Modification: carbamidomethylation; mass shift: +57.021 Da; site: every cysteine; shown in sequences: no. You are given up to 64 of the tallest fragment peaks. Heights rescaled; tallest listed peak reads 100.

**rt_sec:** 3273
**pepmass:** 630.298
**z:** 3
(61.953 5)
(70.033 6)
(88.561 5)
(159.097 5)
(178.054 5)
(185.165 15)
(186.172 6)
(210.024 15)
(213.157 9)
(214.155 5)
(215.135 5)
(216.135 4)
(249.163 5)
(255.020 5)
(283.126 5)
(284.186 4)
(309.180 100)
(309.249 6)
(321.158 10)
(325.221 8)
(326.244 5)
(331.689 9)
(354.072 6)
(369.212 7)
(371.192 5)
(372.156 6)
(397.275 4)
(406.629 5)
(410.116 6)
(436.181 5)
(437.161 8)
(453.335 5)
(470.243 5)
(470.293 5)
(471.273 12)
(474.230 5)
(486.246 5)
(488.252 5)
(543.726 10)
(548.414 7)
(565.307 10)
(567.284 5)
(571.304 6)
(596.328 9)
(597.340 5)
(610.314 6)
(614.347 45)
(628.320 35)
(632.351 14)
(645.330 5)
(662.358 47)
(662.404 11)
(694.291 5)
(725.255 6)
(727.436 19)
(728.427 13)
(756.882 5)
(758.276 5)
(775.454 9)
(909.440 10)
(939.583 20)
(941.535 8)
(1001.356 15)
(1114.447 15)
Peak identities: y(2)-NH3+ = 321.158, y(5)++ = 331.689, b(8)++ = 437.161, int(PNLY) = 488.252, y(4)+ = 565.307, y(5)-NH3+ = 645.330, y(5)+ = 662.358, b(7)+ = 758.276, y(6)+ = 775.454, y(15)++ = 909.440, b(9)+ = 1001.356, b(10)+ = 1114.447
Proposed peptide: AGM(ox)SHEEDQLIPNLYR (prob. 0.85)
Formula: C80H125N23O28S
Matched intensity: 22%
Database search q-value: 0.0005
Neutral mass: 1887.872 Da
Residues the ladder does not order: G2-E7, N13-R16

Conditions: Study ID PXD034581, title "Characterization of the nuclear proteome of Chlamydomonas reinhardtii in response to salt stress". Material from Chlamydomonas reinhardtii was analysed. Enzymatic digestion was performed using trypsin. MS used: maXis.